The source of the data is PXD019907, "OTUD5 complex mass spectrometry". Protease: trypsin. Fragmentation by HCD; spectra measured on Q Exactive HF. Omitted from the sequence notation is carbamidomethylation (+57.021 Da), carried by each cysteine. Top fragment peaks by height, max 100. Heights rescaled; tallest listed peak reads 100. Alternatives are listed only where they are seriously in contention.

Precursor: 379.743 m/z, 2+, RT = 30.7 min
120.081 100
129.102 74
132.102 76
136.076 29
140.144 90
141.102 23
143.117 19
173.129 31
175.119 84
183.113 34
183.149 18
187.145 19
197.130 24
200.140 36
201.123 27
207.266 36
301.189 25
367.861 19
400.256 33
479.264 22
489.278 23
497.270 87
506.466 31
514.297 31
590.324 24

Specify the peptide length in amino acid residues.
Number of residues: 7.

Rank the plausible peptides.
KATVNLL (very high)

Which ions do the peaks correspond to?
y1 = 132.102; b2-NH3 = 183.113; b2 = 200.140; b3 = 301.189; b4 = 400.256; b5-NH3 = 497.270; b5 = 514.297

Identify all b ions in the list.
b2, b3, b4 and b5.